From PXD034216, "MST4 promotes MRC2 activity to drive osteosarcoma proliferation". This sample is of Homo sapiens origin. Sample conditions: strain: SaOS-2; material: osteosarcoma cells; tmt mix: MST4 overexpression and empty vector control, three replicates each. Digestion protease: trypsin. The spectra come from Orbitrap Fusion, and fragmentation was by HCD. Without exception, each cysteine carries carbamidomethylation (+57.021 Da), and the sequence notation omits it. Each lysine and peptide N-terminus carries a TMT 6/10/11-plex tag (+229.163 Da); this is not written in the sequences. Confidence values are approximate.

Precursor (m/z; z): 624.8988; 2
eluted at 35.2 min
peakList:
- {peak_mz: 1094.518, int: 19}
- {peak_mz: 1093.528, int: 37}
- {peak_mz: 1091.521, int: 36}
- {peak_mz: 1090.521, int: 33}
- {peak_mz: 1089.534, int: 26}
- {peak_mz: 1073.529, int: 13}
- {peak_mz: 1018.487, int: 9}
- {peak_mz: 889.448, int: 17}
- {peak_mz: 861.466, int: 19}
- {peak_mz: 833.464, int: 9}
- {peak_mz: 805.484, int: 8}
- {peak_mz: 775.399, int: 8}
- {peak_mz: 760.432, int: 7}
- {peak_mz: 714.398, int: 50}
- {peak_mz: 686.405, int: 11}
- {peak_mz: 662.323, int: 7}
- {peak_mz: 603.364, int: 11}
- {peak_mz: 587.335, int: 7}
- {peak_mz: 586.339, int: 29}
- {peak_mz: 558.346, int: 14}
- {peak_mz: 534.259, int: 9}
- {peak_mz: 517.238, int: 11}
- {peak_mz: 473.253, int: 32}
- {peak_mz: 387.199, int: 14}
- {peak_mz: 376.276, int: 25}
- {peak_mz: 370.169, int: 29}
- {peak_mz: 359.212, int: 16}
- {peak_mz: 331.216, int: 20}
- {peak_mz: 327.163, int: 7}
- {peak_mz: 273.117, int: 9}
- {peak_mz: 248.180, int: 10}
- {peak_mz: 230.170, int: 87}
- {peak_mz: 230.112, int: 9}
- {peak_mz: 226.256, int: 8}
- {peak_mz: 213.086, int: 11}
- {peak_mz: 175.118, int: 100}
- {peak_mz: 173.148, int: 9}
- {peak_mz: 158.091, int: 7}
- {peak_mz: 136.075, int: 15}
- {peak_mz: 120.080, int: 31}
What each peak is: 230.170 is whole tag; 331.216 is b1; 376.276 is y1; 760.432 is b5
Best match: TTITNLK (prob. 0.60) / anything else (prob. 0.40)
Precursor neutral mass: 1247.783 Da